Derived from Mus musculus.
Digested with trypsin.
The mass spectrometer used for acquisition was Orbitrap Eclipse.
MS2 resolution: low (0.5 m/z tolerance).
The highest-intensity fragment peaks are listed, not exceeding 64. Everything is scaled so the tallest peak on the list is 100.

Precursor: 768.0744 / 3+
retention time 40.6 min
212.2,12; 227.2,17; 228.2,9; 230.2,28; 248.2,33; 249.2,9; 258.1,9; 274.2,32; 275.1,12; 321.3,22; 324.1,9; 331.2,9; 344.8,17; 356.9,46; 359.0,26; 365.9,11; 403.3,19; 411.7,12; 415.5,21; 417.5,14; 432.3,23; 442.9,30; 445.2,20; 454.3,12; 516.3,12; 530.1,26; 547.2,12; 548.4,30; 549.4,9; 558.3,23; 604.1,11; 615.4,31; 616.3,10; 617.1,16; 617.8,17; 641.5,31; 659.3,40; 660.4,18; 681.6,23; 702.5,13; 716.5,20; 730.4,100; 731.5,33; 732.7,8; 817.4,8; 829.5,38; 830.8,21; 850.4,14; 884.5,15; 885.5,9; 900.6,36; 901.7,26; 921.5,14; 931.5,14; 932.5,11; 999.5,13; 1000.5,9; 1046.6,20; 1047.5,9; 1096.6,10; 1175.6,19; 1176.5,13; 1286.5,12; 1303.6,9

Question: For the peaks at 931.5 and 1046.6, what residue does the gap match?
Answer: The gap equals 115.1 and corresponds to aspartate (D), which has a residue mass of 115.0.

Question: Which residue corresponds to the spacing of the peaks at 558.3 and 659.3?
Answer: Peak-to-peak difference 101.0; matches threonine (T), residue mass 101.0.

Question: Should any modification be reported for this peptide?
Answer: Yep: a TMT 6/10/11-plex tag on the N-terminus.

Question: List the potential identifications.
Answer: [TMT6plex]-GTGLTAVAVQEDNSDVIEVR (confident)

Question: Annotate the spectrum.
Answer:
730.4	y6 or b6
659.3	b5
829.5	b7
900.6	b8
274.2	y2
641.5	b5-18
615.4	y5
901.7	b8+i
558.3	b4
1046.6	y9
445.2	b3
1175.6	y10
403.3	y3
660.4	b5+i
931.5	y8
999.5	b9 or y19-18(2+)
1176.5	y10+i
516.3	y4
365.9	y6(2+) or b6(2+)
616.3	y5+i
1047.5	y9+i
1303.6	y11
817.4	y7

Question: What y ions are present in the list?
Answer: y2, y3, y4, y5, y7, y8, y9, y10 and y11.